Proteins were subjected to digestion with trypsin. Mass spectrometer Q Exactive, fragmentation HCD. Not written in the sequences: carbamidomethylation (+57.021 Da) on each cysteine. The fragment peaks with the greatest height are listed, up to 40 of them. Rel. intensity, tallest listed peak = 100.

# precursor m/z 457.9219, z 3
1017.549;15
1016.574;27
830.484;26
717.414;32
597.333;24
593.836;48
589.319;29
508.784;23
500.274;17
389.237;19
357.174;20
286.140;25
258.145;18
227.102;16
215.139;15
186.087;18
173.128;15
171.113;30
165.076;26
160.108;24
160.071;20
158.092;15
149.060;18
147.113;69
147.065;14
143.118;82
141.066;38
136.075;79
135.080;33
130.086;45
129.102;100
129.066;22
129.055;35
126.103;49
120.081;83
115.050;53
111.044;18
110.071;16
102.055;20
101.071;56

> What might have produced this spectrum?
#1 GGAGIDALKAELEK | almost certain, 99%

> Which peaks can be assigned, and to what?
y1 (147.113) | y3 (389.237) | y5 (589.319) | y6 (717.414) | y9 2+ (508.784) | y11 2+ (593.836) | b2 (115.050) | b3 (186.087) | y1-H2O (129.102) | y1-NH3 (130.086) | y2-H2O (258.145) | y4-H2O (500.274) | a3 (158.092) | internal GID (286.140) | internal AGID (357.174) | imm(E) (102.055)

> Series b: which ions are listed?
b2 and b3.

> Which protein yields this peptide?
Small ribosomal subunit protein uS3 (rpsC, E6MHM0, Pseudoramibacter alactolyticus), residues 80 to 93.

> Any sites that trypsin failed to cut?
1, after K9.

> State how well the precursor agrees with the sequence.
Error +2.4 ppm vs. calculated m/z 457.9208.